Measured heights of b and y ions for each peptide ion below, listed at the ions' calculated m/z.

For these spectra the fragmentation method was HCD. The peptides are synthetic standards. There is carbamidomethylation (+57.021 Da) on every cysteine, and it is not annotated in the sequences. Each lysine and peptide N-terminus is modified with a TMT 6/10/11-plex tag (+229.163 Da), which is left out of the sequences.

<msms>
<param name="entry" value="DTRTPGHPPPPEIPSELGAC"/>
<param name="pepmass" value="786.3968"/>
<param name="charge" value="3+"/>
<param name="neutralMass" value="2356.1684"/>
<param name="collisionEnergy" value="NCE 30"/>
<x>179.048 250.086 307.107 345.197 420.191 429.238 497.767 546.293 549.234 594.820 602.346 643.346 691.873 733.319 756.394 800.446 812.936 846.403 857.468 861.462 904.978 969.500 994.527 1026.042 1054.552 1090.071 1091.579 1169.551 1266.604 1363.656 1511.780</x>
<i>98 28 13 13 9 3 49 16 1 15 2 7 2 11 87 2 100 1 4 2 6 22 37 6 8 3 5 2 1 2 1</i>
<label>"y1" "y2" "y3" "b1" "y4" "b6++" "b7++" "b8++" "y5" "b9++" "b3" "b10++" "b11++" "y7" "b12++" "b5" "b13++" "y8" "b6" "b14++" "b15++" "b16++" "b7" "b17++" "b18++" "b19++" "b8" "y11" "y12" "y13" "b12"</label>
</msms>

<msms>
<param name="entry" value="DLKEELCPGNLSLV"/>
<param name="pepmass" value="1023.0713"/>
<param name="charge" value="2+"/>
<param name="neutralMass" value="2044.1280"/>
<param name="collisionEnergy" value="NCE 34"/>
<x>231.170 345.197 458.281 673.873 699.404 722.400 750.910 794.434 807.932 815.539 850.976 859.434 864.474 907.990 944.582 964.532 1073.624 1186.708 1346.739 1500.813 1614.856</x>
<i>3 12 2 57 9 2 23 13 100 4 7 2 35 27 6 5 13 14 16 2 3</i>
<label>"y2" "b1" "b2" "b7++" "y7" "b8++" "b9++" "y12++" "b10++" "b3" "y13++" "y8" "b11++" "b12++" "b4" "b13++" "b5" "b6" "b7" "b9" "b10"</label>
</msms>

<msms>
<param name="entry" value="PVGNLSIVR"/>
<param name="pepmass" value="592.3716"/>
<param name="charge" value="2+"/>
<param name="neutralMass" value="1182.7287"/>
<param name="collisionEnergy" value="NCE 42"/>
<x>175.119 274.187 327.223 387.271 426.291 474.303 483.313 587.388 597.356 701.430 710.440 758.452 797.472 857.520 910.556</x>
<i>100 11 2 6 21 9 12 6 52 3 25 16 46 10 9</i>
<label>"y1" "y2" "b1" "y3" "b2" "y4" "b3" "y5" "b4" "y6" "b5" "y7" "b6" "y8" "b7"</label>
</msms>

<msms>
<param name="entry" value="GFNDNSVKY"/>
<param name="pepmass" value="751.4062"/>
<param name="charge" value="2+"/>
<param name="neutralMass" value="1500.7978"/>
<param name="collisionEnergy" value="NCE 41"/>
<x>182.081 287.192 434.260 539.339 548.303 638.407 660.869 663.330 725.440 777.373 839.482 864.405 954.509 963.473 1068.552</x>
<i>9 43 23 57 26 14 9 100 13 56 23 64 7 23 5</i>
<label>"y1" "b1" "b2" "y2" "b3" "y3" "b8++" "b4" "y4" "b5" "y5" "b6" "y6" "b7" "y7"</label>
</msms>

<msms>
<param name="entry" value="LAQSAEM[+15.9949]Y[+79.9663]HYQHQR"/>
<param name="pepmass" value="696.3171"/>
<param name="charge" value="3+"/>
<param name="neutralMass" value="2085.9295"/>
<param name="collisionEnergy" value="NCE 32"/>
<x>175.119 303.178 343.254 414.291 434.712 440.236 542.350 556.227 568.295 629.382 629.745 678.796 700.419 731.358 760.328 824.357 829.462 868.417 892.887</x>
<i>76 57 18 22 50 62 38 23 81 47 15 53 58 100 26 18 71 31 16</i>
<label>"y1" "y2" "b1" "b2" "y6++" "y3" "b3" "y7++" "y4" "b4" "y8++" "b9++" "b5" "y5" "b10++" "b11++" "b6" "y6" "b12++"</label>
</msms>

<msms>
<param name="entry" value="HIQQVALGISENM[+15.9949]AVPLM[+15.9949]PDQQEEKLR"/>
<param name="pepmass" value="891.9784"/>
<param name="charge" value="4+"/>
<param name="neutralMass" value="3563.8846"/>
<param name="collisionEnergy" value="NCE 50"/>
<x>175.119 240.660 288.203 304.690 323.234 367.229 368.719 387.226 387.755 418.253 453.772 480.313 510.314 538.824 580.335 608.372 637.849 645.461 686.375 736.430 774.503 835.499 903.546 906.536 967.522 986.514 1019.620 1031.605 1076.641 1159.663 1189.725 1274.690 1371.743</x>
<i>19 2 4 38 3 100 90 1 2 27 14 63 1 2 11 71 2 8 11 58 7 28 5 27 1 3 7 4 10 14 1 3 15</i>
<label>"y1" "b2++" "y2" "b3++" "y3++" "b1" "b4++" "y7+++" "y4++" "b5++" "b6++" "b2" "b7++" "b8++" "y7++" "b3" "y8++" "y3" "y9++" "b4" "y4" "b5" "y5" "b6" "b16++" "y24+++" "b7" "y6" "b8" "y7" "b9" "y8" "y9"</label>
</msms>

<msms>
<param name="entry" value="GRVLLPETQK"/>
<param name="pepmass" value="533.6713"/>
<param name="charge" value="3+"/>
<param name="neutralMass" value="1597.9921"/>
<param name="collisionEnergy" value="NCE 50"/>
<x>222.150 271.684 287.192 328.226 376.276 384.768 433.295 443.293 497.816 504.334 542.361 605.382 655.445 734.425 768.529 831.477 994.625</x>
<i>100 16 11 16 46 6 5 24 7 17 11 22 16 10 6 11 4</i>
<label>"b2++" "b3++" "b1" "b4++" "y1" "b5++" "b6++" "b2" "b7++" "y2" "b3" "y3" "b4" "y4" "b5" "y5" "b7"</label>
</msms>

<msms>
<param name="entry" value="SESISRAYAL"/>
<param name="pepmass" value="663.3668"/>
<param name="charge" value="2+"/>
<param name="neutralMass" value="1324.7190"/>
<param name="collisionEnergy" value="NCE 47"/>
<x>132.102 203.139 317.202 445.251 446.245 480.769 533.277 562.301 593.341 597.819 646.361 680.373 733.393 793.457 880.489 1009.531</x>
<i>15 14 23 18 39 3 100 4 4 2 54 7 22 3 11 5</i>
<label>"y1" "y2" "b1" "b6++" "b2" "b7++" "b3" "b8++" "y5" "b9++" "b4" "y6" "b5" "y7" "y8" "y9"</label>
</msms>